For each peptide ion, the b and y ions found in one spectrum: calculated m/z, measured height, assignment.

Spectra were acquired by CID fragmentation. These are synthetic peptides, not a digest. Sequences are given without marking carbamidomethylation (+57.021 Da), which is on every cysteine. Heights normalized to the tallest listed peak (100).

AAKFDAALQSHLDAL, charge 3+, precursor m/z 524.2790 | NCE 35
203.14	7	y2
271.18	1	b3
338.18	2	b7²⁺
392.20	2	y7²⁺
394.72	17	b8²⁺
418.24	1	b4
431.25	7	y4
448.75	2	y8²⁺
458.75	14	b9²⁺
502.26	7	b10²⁺
570.79	24	b11²⁺
604.31	2	b6
627.34	5	b12²⁺
655.34	7	y6
675.35	11	b7
684.85	45	b13²⁺
720.37	100	b14²⁺
783.40	7	y7
788.43	3	b8
916.49	1	b9

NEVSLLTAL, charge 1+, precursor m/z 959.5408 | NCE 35
343.16	7	b3
530.35	3	y5
543.28	5	b5
617.39	5	y6
656.36	32	b6
716.46	3	y7
757.41	43	b7
828.45	100	b8

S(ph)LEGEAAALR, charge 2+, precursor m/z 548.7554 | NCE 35
175.12	22	y1
251.16	2	y5²⁺
281.09	33	b2
288.20	41	y2
315.68	4	y6²⁺
344.19	1	y7²⁺
359.24	50	y3
408.71	11	y8²⁺
410.13	59	b3
430.28	57	y4
465.26	3	y9²⁺
467.15	7	b4
501.31	89	y5
596.20	29	b5
630.36	19	y6
667.23	12	b6
687.38	100	y7
738.27	11	b7
809.31	6	b8
816.42	33	y8
922.39	10	b9

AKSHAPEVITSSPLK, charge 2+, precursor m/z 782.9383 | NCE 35
357.25	4	y3
424.23	7	b4
444.28	2	y4
467.26	2	b9²⁺
495.27	23	b5
531.31	2	y5
571.33	1	y11²⁺
632.36	7	y6
639.86	12	y12²⁺
683.37	34	y13²⁺
709.89	4	b14²⁺
721.36	2	b7
745.45	4	y7
747.42	5	y14²⁺
820.43	3	b8
844.51	3	y8
933.52	5	b9
973.56	2	y9
1034.56	3	b10
1070.61	100	y10
1121.59	2	b11
1141.65	30	y11
1208.63	7	b12
1278.71	7	y12
1365.74	6	y13
1418.76	2	b14

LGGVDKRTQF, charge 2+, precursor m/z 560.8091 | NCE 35
171.11	3	b2
228.13	13	b3
294.14	1	y2
327.20	6	b4
340.20	7	y5²⁺
395.19	3	y3
397.71	7	y6²⁺
414.24	11	b8²⁺
442.23	22	b5
447.25	10	y7²⁺
475.76	66	y8²⁺
478.27	38	b9²⁺
504.27	100	y9²⁺
551.29	34	y4
679.39	70	y5
726.43	8	b7
794.42	56	y6
827.47	5	b8
893.48	3	y7
950.51	5	y8
955.53	1	b9
1007.53	3	y9

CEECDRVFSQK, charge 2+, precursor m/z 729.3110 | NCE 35
275.17	6	y2
290.08	16	b2
362.20	29	y3
419.12	29	b3
475.18	10	b7²⁺
509.27	35	y4
520.25	16	y8²⁺
548.71	16	b8²⁺
579.15	3	b4
584.77	77	y9²⁺
592.23	16	b9²⁺
608.34	19	y5
649.30	19	y10²⁺
656.26	16	b10²⁺
694.18	45	b5
764.44	90	y6
850.28	29	b6
879.47	13	y7
949.35	55	b7
1039.50	32	y8
1096.42	100	b8
1168.54	23	y9
1183.45	48	b9
1311.51	68	b10

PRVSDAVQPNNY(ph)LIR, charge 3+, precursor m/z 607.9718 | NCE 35
288.20	1	y2
313.67	1	b6²⁺
363.20	4	b7²⁺
401.29	1	y3
427.23	20	b8²⁺
485.23	100	y7²⁺
532.78	2	b10²⁺
549.26	15	y8²⁺
555.29	3	b5
589.80	2	b11²⁺
598.79	7	y9²⁺
626.33	12	b6
644.32	2	y4
711.31	1	b12²⁺
725.39	20	b7
758.36	2	y5
767.86	2	b13²⁺
824.40	3	b14²⁺
853.45	40	b8
872.40	1	y6
969.46	28	y7

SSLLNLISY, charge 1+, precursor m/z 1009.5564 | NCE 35
382.20	1	y3
401.24	4	b4
495.28	2	y4
515.28	7	b5
609.32	9	y5
628.37	59	b6
722.41	6	y6
741.45	100	b7
828.48	72	b8
835.49	2	y7

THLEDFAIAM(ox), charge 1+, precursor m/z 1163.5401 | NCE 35
481.24	2	b4
568.28	1	y5
596.27	5	b5
683.31	2	y6
743.34	15	b6
814.37	50	b7
925.43	3	y8
927.46	100	b8
998.49	71	b9

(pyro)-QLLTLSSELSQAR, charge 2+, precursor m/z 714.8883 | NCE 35
246.16	26	y2
338.21	5	b3
374.21	30	y3
439.26	26	b4
461.25	83	y4
495.76	2	y9²⁺
546.29	15	y10²⁺
552.34	30	b5
574.33	33	y5
602.83	11	y11²⁺
639.37	37	b6
659.37	1	y12²⁺
703.37	18	y6
726.40	1	b7
790.41	46	y7
855.45	15	b8
877.44	100	y8
968.53	59	b9
990.52	25	y9
1055.56	35	b10
1091.57	4	y10
1183.62	13	b11
1254.66	22	b12